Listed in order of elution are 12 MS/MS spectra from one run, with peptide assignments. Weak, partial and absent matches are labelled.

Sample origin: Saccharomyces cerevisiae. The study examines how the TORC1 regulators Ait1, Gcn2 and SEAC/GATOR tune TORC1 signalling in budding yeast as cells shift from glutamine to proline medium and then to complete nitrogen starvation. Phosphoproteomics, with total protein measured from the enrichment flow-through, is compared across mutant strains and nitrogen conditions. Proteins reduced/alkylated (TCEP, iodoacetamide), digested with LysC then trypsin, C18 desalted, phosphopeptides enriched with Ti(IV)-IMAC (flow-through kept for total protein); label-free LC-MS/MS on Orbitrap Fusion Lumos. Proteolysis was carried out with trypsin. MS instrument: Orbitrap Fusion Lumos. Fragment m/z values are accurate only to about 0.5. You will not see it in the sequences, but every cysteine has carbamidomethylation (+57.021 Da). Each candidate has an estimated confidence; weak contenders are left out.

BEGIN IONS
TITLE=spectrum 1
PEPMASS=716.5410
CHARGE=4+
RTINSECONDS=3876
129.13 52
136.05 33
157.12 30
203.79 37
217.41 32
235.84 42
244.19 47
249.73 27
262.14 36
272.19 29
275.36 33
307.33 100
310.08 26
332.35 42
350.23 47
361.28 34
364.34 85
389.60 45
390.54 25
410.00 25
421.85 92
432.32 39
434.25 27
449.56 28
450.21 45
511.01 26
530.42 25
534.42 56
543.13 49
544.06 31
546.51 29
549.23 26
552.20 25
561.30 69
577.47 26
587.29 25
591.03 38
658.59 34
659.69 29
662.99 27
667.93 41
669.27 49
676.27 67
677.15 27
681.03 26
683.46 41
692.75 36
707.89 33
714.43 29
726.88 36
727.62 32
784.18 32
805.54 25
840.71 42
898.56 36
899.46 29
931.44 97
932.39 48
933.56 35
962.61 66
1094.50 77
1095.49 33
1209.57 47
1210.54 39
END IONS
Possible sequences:
1) RGM(+15.99)HDNN(+0.98)GADLDDKDYGS(+79.97)EDEAVSR | moderate
2) RGM(+15.99)HDN(+0.98)NGADLDDKDYGS(+79.97)EDEAVSR | very weak
What each peak is under the best match: 307.33 b5²⁺, 931.44 y9-H3PO4, 421.85 b7²⁺, 364.34 b6²⁺, 1094.50 b19²⁺ or y10-H3PO4, 561.30 y5, 676.27 y6, 129.13 a1, 932.39 y9-H3PO4 iso1, 1209.57 y11-H3PO4, 450.21 b8²⁺, 432.32 y4, 1210.54 y11-H3PO4 iso1, 262.14 y2, 361.28 y3, 136.05 immonium Y, 157.12 y1-H2O, 249.73 b4²⁺, 677.15 y6 iso1, 805.54 y7

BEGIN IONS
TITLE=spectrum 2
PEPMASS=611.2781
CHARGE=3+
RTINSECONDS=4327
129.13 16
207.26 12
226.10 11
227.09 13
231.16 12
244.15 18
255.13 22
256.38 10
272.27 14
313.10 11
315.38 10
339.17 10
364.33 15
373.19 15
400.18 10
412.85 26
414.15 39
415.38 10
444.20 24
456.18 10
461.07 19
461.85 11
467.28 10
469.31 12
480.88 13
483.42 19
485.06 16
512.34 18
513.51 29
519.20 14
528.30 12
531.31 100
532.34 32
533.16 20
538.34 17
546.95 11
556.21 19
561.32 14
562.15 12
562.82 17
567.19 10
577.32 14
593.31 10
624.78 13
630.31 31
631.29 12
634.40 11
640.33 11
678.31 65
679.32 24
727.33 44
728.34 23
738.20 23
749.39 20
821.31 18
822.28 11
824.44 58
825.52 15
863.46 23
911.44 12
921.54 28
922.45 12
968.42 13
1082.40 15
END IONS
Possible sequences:
1) RSST(+79.97)PETENAFSATPR selected as M+1 | weak
2) RSS(+79.97)TPETENAFSATPR selected as M+1 | very weak
3) RS(+79.97)STPETENAFSATPR selected as M+1 | very weak
Same sequence; the site is what is uncertain.
What each peak is under the best match: 531.31 y5, 678.31 y6, 414.15 b4-H3PO4, 532.34 y5 iso1, 444.20 y4, 679.32 y6 iso1, 863.46 y8, 738.20 b6, 255.13 y2-NH3, 749.39 y7, 821.31 b7-H2O, 244.15 b2, 129.13 a1, 373.19 y3, 1082.40 b9, 577.32 b10²⁺, 272.27 y2, 968.42 b8, 227.09 b2-NH3, 528.30 b10-H3PO4²⁺, 640.33 b6-H3PO4, 226.10 b2-H2O

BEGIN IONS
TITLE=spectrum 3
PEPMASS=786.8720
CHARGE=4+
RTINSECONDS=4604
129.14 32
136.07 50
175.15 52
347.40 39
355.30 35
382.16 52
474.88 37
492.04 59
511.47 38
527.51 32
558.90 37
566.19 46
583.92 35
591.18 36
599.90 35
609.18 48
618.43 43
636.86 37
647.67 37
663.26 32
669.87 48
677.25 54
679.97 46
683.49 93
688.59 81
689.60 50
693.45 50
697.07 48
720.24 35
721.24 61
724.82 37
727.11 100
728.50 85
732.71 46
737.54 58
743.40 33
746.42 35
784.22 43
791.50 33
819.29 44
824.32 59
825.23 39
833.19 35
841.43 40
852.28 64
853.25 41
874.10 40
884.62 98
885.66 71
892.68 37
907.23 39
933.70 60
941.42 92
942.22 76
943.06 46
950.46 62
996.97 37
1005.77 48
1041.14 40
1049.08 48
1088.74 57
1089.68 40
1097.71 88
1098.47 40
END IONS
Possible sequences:
1) RS(+79.97)PSTPIMPSQNSNNSSSTSAIRPNNYR selected as M+1 | moderate
2) RSPST(+79.97)PIMPSQNSNNSSSTSAIRPNNYR selected as M+1 | very weak
3) RSPS(+79.97)TPIMPSQNSNNSSSTSAIRPNNYR selected as M+1 | very weak
Same sequence; the site is what is uncertain.
What each peak is under the best match: 884.62 y16²⁺ or b17-H3PO4²⁺, 683.49 b13-H3PO4²⁺ or y12²⁺, 941.42 y17²⁺, 1097.71 y20²⁺, 950.46 b8, 933.70 b17²⁺, 175.15 y1, 136.07 immonium Y, 1005.77 y18²⁺, 1049.08 y19²⁺, 609.18 b5, 566.19 y4, 819.29 y6 or b7, 784.22 y14²⁺, 663.26 y5, 129.14 a1

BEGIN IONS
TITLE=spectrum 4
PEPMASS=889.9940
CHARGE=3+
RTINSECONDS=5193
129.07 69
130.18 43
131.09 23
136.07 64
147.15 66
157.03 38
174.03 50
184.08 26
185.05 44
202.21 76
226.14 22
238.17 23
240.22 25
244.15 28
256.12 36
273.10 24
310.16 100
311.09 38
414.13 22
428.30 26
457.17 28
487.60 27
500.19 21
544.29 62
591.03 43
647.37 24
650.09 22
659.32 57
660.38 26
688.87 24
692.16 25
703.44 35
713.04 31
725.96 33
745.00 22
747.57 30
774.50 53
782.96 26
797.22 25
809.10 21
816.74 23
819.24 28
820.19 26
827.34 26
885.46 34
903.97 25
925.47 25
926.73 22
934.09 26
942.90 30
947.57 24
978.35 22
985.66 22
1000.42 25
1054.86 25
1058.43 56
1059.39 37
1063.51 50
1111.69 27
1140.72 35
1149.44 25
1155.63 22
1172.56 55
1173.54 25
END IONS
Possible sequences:
1) NSAGDS(+79.97)GDDDDDNHN(+0.98)GNLDDSFYK | weak
2) NSAGDS(+79.97)GDDDDDNHNGNLDDSFYK selected as M+1 | very weak
3) NSAGDS(+79.97)GDDDDDN(+0.98)HNGNLDDSFYK | very weak
Either deamidation, or the instrument picked a heavier isotope.
What each peak is under the best match: 310.16 y2, 202.21 b2, 129.07 y1-H2O, 147.15 y1, 136.07 immonium Y, 544.29 y4, 659.32 y5, 1058.43 y9, 174.03 a2, 185.05 b2-NH3, 1059.39 y9 iso1, 256.12 b3-NH3, 885.46 y15²⁺, 713.04 y12²⁺, 942.90 y16²⁺, 457.17 y3, 934.09 y16-H2O²⁺, 184.08 b2-H2O, 660.38 y5 iso1, 1173.54 y10, 1000.42 y17²⁺, 1149.44 y21-H3PO4²⁺, 797.22 b15-NH3²⁺ or b15-H2O²⁺, 273.10 b3

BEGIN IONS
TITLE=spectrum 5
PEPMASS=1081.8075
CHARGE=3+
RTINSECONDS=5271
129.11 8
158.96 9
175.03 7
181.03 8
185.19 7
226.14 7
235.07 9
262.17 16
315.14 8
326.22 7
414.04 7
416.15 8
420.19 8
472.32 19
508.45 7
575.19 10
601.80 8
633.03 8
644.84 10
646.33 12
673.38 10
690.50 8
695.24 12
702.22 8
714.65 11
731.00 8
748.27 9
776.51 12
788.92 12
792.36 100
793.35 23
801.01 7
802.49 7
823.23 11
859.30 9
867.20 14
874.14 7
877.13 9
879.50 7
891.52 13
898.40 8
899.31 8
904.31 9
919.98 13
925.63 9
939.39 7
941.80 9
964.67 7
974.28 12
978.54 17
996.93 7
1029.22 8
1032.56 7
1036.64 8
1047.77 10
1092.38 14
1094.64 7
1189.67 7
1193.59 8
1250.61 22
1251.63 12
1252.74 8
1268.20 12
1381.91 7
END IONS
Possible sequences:
1) TGS(+79.97)PHLPQGTM(+15.99)DAEQTNMGTNSVPTSSASSR selected as M+1 | strong
2) T(+79.97)GSPHLPQGTM(+15.99)DAEQTNMGTNSVPTSSASSR selected as M+1 | very weak
Same sequence; the site is what is uncertain.
What each peak is under the best match: 792.36 y8, 793.35 y8 iso1, 1250.61 y13, 978.54 y10, 262.17 y2, 1092.38 y11, 891.52 y9, 1251.63 y13 iso1, 646.33 b13-H3PO4²⁺, 695.24 y7 or b13²⁺, 575.19 b6-H3PO4, 673.38 b6, 158.96 b2, 748.27 y15²⁺, 420.19 y4, 1193.59 y12, 898.40 b8, 326.22 b3, 996.93 b18²⁺, 175.03 y1

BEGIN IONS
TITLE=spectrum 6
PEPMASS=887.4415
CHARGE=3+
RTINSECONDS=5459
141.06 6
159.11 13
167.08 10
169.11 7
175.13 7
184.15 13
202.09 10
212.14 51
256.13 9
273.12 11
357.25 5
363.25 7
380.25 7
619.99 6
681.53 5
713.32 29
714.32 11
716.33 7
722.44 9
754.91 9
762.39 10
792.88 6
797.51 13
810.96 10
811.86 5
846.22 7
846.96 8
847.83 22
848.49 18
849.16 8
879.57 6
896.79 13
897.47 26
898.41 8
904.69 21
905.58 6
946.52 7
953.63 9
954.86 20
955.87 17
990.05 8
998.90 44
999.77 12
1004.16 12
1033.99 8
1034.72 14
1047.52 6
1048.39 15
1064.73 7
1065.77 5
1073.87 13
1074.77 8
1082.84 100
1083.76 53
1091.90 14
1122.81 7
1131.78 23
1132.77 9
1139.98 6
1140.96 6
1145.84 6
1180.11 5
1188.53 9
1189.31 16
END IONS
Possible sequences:
1) SVPNPASTLTASQS(+79.97)NARPSPPTAATR selected as M+1 | weak
2) SVPNPASTLTAS(+79.97)QSNARPSPPTAATR selected as M+1 | weak
3) SVPNPASTLTASQSNARPS(+79.97)PPTAATR selected as M+1 | very weak
Same sequence; the site is what is uncertain.
What each peak is under the best match: 1082.84 y21²⁺ or y22-H3PO4²⁺, 998.90 y20-H3PO4²⁺, 713.32 y7, 897.47 y9, 1131.78 y22²⁺, 904.69 y18-H3PO4²⁺, 896.79 y17²⁺, 159.11 a2, 797.51 y16-H3PO4²⁺, 1004.16 y19²⁺, 714.32 y7 iso1, 810.96 y15²⁺, 1188.53 y23²⁺, 722.44 y21³⁺ or y22-H3PO4³⁺, 953.63 y18²⁺, 256.13 a3, 754.91 b16-H3PO4²⁺ or y22³⁺, 1033.99 y21-H3PO4²⁺, 898.41 y9 iso1, 169.11 b2-H2O, 380.25 b4-H2O, 175.13 y1, 1047.52 y20²⁺, 879.57 y9-H2O, 619.99 y12²⁺, 357.25 y7²⁺

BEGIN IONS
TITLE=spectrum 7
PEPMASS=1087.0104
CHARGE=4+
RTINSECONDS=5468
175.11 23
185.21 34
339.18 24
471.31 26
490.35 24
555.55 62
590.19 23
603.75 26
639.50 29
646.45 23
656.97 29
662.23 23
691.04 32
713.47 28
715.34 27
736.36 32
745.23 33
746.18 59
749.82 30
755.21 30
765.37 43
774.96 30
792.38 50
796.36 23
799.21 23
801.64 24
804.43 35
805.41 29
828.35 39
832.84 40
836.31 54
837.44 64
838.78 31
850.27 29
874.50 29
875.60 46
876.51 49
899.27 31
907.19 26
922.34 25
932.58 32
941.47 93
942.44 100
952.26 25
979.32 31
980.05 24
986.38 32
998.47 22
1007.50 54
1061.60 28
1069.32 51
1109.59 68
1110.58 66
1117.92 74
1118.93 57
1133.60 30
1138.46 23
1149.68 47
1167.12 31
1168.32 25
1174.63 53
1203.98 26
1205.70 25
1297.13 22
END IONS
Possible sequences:
1) FQQREDHPAPATESSSLMPPANTTAT(+79.97)PLNSNHPSYNSIR selected as M+1 | very weak
2) FQQREDHPAPAT(+79.97)ESSSLMPPANTTATPLNSNHPSYNSIR selected as M+1 | very weak
3) FQQREDHPAPATESSSLMPPANTT(+79.97)ATPLNSNHPSYNSIR selected as M+1 | very weak
4) FQQREDHPAPATES(+79.97)SSLMPPANTTATPLNSNHPSYNSIR selected as M+1 | very weak
Same sequence; the site is what is uncertain.
What each peak is under the best match: 941.47 b7, 1109.59 b9, 555.55 b9²⁺, 1174.63 y10, 1069.32 y20-H3PO4²⁺ or y19²⁺, 804.43 b6, 639.50 b11²⁺, 713.47 y19³⁺ or y20-H3PO4³⁺, 471.31 y4-H2O or b7²⁺, 603.75 b10²⁺, 175.11 y1

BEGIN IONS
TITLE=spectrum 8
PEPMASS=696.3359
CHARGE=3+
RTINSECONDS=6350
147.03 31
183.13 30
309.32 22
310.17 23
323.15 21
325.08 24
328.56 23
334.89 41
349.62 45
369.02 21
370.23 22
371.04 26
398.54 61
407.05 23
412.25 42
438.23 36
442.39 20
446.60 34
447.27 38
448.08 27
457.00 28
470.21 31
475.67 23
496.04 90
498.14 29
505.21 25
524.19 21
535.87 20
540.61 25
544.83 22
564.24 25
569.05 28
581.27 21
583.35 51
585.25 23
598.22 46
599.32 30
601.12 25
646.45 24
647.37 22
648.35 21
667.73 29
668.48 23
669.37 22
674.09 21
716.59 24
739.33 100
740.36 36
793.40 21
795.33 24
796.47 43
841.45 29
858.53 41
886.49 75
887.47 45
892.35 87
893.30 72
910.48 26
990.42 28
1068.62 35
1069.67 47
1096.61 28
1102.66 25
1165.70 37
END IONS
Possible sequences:
1) RDPEVAAFPLPPPNS(+79.97)NER selected as M+1 | very strong
What each peak is: 739.33 b7, 892.35 b16²⁺ or y8-H3PO4, 886.49 b8, 887.47 b8 iso1, 796.47 y6, 334.89 b6²⁺, 740.36 b7 iso1, 498.14 b4, 990.42 y8, 1096.61 b10, 1102.66 y10-H3PO4, 601.12 y10²⁺ or y5-H3PO4, 795.33 y7-H3PO4 or y14²⁺, 585.25 y4, 668.48 b6, 370.23 b7²⁺, 369.02 b3

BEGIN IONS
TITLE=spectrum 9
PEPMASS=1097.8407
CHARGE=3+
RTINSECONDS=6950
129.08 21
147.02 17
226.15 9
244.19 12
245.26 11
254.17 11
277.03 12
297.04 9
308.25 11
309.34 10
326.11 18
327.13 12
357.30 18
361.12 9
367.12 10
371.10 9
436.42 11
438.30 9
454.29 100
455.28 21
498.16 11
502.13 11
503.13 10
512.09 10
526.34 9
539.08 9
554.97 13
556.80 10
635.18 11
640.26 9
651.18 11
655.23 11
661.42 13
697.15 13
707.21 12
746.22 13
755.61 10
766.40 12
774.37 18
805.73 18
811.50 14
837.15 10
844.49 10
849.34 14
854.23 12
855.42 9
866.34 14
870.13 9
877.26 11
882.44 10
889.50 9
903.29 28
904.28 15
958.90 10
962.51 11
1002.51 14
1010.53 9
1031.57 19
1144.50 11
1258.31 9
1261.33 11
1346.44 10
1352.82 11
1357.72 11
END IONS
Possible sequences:
1) LRDLYLEQTESDSDFDEGS(+79.97)QANGSVPPLK selected as M+1 | very weak
2) LRDLYLEQTESDS(+79.97)DFDEGSQANGSVPPLK selected as M+1 | very weak
3) LRDLYLEQTES(+79.97)DSDFDEGSQANGSVPPLK selected as M+1 | very weak
4) LRDLYLEQT(+79.97)ESDSDFDEGSQANGSVPPLK selected as M+1 | very weak
Same sequence; the site is what is uncertain.
What each peak is under the best match: 454.29 y4, 903.29 b7, 129.08 y1-H2O, 455.28 y4 iso1, 1031.57 b8, 774.37 b6, 357.30 y3, 147.02 y1, 904.28 b7 iso1, 811.50 y8, 661.42 b5, 498.16 b4, 882.44 y9, 367.12 b3-H2O, 640.26 y6, 1010.53 y10

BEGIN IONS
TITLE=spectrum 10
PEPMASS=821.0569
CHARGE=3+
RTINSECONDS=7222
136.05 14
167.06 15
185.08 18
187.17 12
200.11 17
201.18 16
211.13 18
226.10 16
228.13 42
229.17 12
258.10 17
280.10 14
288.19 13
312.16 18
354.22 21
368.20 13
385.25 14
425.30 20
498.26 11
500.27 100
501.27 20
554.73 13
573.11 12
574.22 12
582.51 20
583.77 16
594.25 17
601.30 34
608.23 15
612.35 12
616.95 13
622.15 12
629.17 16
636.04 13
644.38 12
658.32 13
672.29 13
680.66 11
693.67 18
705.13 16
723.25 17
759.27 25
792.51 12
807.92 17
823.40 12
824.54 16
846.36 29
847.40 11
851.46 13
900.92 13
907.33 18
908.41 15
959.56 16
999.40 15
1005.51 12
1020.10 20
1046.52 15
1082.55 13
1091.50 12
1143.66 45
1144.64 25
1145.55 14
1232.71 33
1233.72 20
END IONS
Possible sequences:
1) S(+79.97)GSTNSLYDLAQPSLSSATPQQK selected as M+1 | very weak
2) SGSTNS(+79.97)LYDLAQPSLSSATPQQK selected as M+1 | very weak
3) SGS(+79.97)TNSLYDLAQPSLSSATPQQK selected as M+1 | very weak
4) SGST(+79.97)NSLYDLAQPSLSSATPQQK selected as M+1 | very weak
Same sequence; the site is what is uncertain.
What each peak is under the best match: 500.27 y4, 1143.66 y11, 601.30 y5, 846.36 y8, 1144.64 y11 iso1, 759.27 y7, 501.27 y4 iso1, 312.16 b3, 907.33 b9-H3PO4, 807.92 b15²⁺, 258.10 y2-NH3, 959.56 y9, 1046.52 y10, 136.05 immonium Y, 851.46 b16²⁺, 672.29 y6, 1005.51 b9, 1091.50 b11-H3PO4, 847.40 y8 iso1

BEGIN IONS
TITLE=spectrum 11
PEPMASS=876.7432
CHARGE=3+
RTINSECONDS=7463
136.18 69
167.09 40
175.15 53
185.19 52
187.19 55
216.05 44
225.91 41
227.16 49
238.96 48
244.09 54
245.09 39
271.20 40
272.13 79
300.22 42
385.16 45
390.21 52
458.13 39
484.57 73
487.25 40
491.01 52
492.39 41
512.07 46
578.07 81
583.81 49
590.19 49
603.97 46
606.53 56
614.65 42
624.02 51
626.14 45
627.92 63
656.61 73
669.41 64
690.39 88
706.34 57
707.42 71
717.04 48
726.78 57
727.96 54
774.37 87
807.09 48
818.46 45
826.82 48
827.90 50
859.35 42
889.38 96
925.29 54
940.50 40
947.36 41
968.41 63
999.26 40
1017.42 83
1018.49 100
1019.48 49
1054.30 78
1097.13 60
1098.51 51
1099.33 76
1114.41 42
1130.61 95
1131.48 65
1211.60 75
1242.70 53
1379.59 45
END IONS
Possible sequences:
1) RN(+0.98)SQS(+79.97)ANEMLASQIQDFQNIPR | weak
2) RNSQS(+79.97)AN(+0.98)EMLASQIQDFQNIPR | very weak
3) RNSQ(+0.98)S(+79.97)ANEMLASQIQDFQNIPR | very weak
What each peak is under the best match: 889.38 y7, 1130.61 y9, 774.37 y6, 1017.42 y8, 272.13 y2 or b2, 1099.33 b9, 1131.48 y9 iso1, 244.09 a2 or b4²⁺, 175.15 y1, 385.16 y3, 1114.41 b10-H3PO4, 487.25 b4

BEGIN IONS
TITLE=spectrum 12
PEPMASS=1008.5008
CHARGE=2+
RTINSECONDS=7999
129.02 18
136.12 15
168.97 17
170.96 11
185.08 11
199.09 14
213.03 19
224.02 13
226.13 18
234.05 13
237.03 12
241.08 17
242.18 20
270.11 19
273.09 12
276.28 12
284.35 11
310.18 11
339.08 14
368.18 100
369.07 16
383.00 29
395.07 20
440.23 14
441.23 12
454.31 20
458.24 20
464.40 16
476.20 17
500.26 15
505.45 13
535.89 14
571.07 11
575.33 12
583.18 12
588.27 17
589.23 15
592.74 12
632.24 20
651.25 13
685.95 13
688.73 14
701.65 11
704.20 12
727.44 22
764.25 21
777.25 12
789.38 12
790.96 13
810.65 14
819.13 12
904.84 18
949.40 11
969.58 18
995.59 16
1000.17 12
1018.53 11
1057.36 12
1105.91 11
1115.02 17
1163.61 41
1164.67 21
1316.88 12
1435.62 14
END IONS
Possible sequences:
1) SS(+79.97)LLVASNPAFASDVELSK selected as M+1 | weak
2) S(+79.97)SLLVASNPAFASDVELSK selected as M+1 | weak
Same sequence; the site is what is uncertain.
What each peak is under the best match: 368.18 b3, 1163.61 y11, 1164.67 y11 iso1, 458.24 y4-H2O, 270.11 b3-H3PO4, 476.20 y4, 995.59 y9, 369.07 b3 iso1, 1435.62 y14, 651.25 b6, 234.05 y2, 237.03 b2-H2O, 777.25 y7, 575.33 y5, 949.40 b9